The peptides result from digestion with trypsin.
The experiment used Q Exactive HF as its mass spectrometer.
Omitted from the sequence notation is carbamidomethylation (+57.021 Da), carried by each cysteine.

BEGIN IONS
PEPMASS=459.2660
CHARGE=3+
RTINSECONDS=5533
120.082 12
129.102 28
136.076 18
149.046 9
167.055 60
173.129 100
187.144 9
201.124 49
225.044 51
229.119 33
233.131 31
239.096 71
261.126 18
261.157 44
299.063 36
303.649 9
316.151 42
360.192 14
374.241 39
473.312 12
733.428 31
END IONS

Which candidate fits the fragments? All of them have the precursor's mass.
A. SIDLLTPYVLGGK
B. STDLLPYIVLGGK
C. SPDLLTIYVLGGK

A

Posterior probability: 99%
Annotation: [(261.157, "y3"), (374.241, "y4"), (473.312, "y5"), (733.428, "y7"), (201.124, "b2"), (316.151, "b3"), (129.102, "y1-H2O"), (173.129, "a2"), (229.119, "internal ID"), (233.131, "internal PY-CO"), (261.126, "internal PY"), (360.192, "internal PYV"), (136.076, "Y immonium")]